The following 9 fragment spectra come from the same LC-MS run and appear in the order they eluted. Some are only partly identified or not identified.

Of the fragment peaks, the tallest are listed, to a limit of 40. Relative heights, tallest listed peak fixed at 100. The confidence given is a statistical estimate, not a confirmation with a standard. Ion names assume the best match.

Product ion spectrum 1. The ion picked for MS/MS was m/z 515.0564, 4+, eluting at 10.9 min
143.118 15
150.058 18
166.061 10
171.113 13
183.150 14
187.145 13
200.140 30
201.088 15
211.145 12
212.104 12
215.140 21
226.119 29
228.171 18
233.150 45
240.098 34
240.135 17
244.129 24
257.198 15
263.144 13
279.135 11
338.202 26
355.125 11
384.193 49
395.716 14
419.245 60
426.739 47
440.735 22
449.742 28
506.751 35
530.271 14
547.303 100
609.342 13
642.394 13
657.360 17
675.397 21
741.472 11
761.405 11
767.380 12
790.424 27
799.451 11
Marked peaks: 233.150 y2; 215.140 y2-H2O; 228.171 b2; 609.342 y11²⁺; 211.145 b2-NH3; 761.405 y7
Best match: VKKVQSAVAEKKAEEAKTL (90%)
Modified residues: none

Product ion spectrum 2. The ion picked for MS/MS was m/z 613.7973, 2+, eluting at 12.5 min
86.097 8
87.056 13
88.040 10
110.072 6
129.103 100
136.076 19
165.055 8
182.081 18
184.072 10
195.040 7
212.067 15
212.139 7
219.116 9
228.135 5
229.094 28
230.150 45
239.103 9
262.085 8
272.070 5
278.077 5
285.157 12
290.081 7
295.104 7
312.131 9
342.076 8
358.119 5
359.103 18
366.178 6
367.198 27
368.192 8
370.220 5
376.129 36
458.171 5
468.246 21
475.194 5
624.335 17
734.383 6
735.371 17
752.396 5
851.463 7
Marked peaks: 230.150 int. TK; 376.129 b3; 229.094 b2; 367.198 y3; 468.246 y4; 136.076 imm(Y); 182.081 y1; 359.103 b3-NH3; 735.371 y7-NH3; 624.335 y6; 212.067 b2-NH3; 87.056 a1; 285.157 int. VQG; 312.131 b3-CH4SO; 239.103 y2; 262.085 int. NM(ox); 851.463 y8; 212.139 int. TK-H2O; 734.383 y7-H2O; 752.396 y7; 358.119 b3-H2O; 475.194 b4; 458.171 b4-NH3; 228.135 int. VQ
Best match: NNM(ox)VQGVTKGY (99%)
Modified residues: oxidation on M3

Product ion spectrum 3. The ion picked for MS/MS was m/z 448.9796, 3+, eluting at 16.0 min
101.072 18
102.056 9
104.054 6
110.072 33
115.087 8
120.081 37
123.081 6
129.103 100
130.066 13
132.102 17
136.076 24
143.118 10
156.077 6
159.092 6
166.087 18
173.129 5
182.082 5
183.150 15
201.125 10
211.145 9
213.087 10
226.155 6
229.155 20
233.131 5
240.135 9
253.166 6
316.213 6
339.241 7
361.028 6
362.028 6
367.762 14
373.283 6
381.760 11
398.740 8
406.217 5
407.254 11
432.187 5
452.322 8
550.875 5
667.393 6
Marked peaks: 110.072 imm(H); 132.102 y1; 381.760 b6²⁺; 211.145 b2-NH3; 316.213 b5-H2O²⁺; 373.283 y3; 550.875 b9²⁺
Best match: VKRKHLPIKIL (75%) or LVKRKHLPIKI (15%)
Another sequence also explains some of the peaks.

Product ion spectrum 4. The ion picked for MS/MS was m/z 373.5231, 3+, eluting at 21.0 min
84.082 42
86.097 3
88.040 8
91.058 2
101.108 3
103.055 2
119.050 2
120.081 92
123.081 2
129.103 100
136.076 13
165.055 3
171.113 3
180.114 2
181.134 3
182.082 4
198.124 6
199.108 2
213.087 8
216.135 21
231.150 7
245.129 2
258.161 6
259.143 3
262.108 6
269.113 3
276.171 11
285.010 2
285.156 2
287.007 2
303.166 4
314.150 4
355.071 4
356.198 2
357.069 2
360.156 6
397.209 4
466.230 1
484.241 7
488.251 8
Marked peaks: 120.081 imm(F); 84.082 imm(K-NH3); 136.076 imm(Y); 276.171 b2; 488.251 b4; 88.040 imm(D); 484.241 y4; 360.156 int. FPD; 258.161 b2-H2O; 182.082 y1; 397.209 y3; 303.166 int. SKS; 269.113 y2; 259.143 b2-NH3; 101.108 a1; 285.156 int. SKS-H2O; 356.198 b3-NH3; 199.108 y3²⁺; 466.230 y4-H2O
Best match: KFPDFSKSY (99%)
Modified residues: none

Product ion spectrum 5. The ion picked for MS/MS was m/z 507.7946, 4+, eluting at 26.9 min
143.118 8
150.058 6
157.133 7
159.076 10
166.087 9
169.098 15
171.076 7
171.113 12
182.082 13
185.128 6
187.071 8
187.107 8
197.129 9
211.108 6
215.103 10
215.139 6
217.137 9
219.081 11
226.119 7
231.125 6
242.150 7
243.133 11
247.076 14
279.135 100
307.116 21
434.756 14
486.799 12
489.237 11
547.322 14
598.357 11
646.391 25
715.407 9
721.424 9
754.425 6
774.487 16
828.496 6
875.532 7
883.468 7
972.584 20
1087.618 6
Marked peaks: 646.391 y6; 972.584 y9; 774.487 y7; 547.322 y5; 486.799 y9²⁺; 215.103 b2; 721.424 y14²⁺; 187.107 a2; 875.532 y8; 242.150 int. AGI; 185.128 y2-H2O; 1087.618 y10
Best match: VDMIKAGIIDPTKVSRTAL (90%)
Modified residues: none

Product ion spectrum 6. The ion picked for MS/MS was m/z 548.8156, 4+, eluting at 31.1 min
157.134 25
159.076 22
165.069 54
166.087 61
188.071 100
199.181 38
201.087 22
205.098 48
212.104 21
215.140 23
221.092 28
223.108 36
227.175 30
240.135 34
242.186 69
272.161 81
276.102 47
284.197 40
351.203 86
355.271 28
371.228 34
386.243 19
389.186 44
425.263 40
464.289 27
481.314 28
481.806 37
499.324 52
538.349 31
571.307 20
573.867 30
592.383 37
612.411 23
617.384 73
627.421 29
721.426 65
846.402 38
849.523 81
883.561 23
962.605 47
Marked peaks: 351.203 y3; 849.523 y7; 272.161 int. ISA; 617.384 y11²⁺; 242.186 int. IK; 721.426 y6; 166.087 y1; 499.324 int. IKEK; 205.098 y2-H2O; 962.605 y8; 276.102 b2; 389.186 b3; 425.263 y7²⁺; 846.402 b7; 199.181 int. II-CO; 592.383 y5; 481.806 y8²⁺; 223.108 y2; 371.228 int. IKE; 538.349 y9²⁺; 227.175 int. II; 573.867 y10²⁺; 355.271 int. IIK; 464.289 y4; 201.087 int. AE; 159.076 int. SA; 212.104 b2-CH4SO; 386.243 int. KEK
Best match: M(ox)QIKAEEISAIIKEKIKGF (99%)
Modified residues: oxidation on M1

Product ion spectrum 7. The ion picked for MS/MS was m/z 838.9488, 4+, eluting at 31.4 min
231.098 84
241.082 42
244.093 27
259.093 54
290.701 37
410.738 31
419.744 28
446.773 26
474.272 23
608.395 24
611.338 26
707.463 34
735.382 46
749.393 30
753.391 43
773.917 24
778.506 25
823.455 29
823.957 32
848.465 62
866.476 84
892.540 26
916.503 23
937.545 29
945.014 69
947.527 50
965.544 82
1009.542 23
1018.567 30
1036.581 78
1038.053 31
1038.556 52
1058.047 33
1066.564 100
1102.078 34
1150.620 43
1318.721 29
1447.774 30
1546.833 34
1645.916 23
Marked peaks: 1066.564 y21²⁺; 866.476 b7; 231.098 a2; 965.544 b8; 1036.581 b9; 945.014 y18²⁺; 848.465 b7-H2O; 259.093 b2; 1038.556 y20²⁺ M+1; 947.527 b8-H2O; 735.382 b6-H2O; 1150.620 b10; 753.391 b6; 241.082 b2-H2O; 1546.833 y14; 707.463 int. PIRQIV; 1102.078 y22²⁺; 1058.047 y21-NH3²⁺; 823.957 y15²⁺ M+1; 1038.053 y20²⁺; 1447.774 y13; 1018.567 b9-H2O; 749.393 y7; 937.545 a8; 1318.721 y12; 823.455 y15²⁺; 244.093 int. GGE; 611.338 b11²⁺; 773.917 y14²⁺; 1645.916 y15; 474.272 b8-H2O²⁺; 1009.542 y19²⁺; 916.503 y17²⁺
Best match: EEPIRQIVANAGGEGSVVVEKVRADKNVNAGF (99%)
Modified residues: none

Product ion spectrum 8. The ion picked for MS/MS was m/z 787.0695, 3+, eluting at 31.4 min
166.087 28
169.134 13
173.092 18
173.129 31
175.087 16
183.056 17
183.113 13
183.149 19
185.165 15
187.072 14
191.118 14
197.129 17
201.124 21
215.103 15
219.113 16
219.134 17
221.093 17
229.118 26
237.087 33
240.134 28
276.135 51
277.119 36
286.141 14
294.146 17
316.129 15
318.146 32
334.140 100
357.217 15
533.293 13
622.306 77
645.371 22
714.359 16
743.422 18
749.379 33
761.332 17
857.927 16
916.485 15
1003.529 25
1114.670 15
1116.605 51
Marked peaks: 622.306 b12²⁺; 1116.605 y11; 749.379 b15-NH3²⁺; 1003.529 y10; 645.371 y6; 201.124 y2-H2O; 173.092 b2; 219.134 y2; 857.927 b17²⁺; 916.485 y9
Best match: TASGERDRLAADLSAAEQRAASL (90%)
Modified residues: none

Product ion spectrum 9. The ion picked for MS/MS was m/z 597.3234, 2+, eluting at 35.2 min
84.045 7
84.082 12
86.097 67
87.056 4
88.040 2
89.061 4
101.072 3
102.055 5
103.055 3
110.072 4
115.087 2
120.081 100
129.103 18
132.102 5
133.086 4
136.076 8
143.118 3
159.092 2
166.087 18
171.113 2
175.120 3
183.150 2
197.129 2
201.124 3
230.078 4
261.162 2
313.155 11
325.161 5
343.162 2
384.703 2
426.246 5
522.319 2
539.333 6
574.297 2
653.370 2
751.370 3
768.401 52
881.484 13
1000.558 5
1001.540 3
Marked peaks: 120.081 imm(F); 86.097 imm(L/I); 768.401 b7; 166.087 y1; 881.484 b8; 313.155 y2; 539.333 b5; 426.246 b4; 230.078 int. ND; 87.056 imm(N); 751.370 b7-NH3; 384.703 b7²⁺; 653.370 b6; 343.162 int. LND; 261.162 b5-H2O²⁺; 88.040 imm(D)
Best match: RAPTLNDLFF (99%)
Modified residues: none

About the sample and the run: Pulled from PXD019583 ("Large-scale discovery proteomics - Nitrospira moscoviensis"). organism=Nitrospira moscoviensis. The sample: strain: M-1; genome: NZ_CP011801.1; material: cells; medium: NOB mineral salts medium with nitrite; setting: membrane bioreactor, steady state; extract: membrane protein fraction (DDM solubilised). Protein cleavage by chymotrypsin. The instrument was Q Exactive.